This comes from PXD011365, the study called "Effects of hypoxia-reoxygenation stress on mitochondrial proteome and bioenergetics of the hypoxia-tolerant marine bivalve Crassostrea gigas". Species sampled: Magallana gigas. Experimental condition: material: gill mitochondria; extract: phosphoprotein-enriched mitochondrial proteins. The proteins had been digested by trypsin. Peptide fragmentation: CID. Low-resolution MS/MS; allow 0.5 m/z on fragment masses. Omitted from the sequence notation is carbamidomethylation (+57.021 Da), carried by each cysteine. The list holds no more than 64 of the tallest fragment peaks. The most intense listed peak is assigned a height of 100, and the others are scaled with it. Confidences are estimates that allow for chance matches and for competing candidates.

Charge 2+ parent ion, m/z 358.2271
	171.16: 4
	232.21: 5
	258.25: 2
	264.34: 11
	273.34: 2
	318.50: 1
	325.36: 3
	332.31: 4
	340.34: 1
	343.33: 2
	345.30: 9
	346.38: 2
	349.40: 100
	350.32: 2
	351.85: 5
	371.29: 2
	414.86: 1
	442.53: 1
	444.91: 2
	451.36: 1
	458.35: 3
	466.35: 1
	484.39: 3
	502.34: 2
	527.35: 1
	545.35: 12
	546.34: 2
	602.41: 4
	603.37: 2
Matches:
#1 LGSILGR (0.98)
Modified residues: none
Calculated mass: 714.4388 Da
Mass error: +1.1 ppm
Explained intensity: 85%
Bonds covered: 5 of 6
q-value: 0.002
Precursor neutral mass: 714.440 Da
Stretches of unproven order: G6-R7
Peak assignments: 349.40 [p-H2O^2]; 545.35 [y5]; 264.34 [y5-H2O^2]; 345.30 [y3]; 232.21 [y2]; 602.41 [y6]; 171.16 [b2]; 484.39 [b5]; 458.35 [y4]; 258.25 [b3]; 343.33 [a4]; 546.34 [y5 13C]; 603.37 [y6 13C]; 371.29 [b4]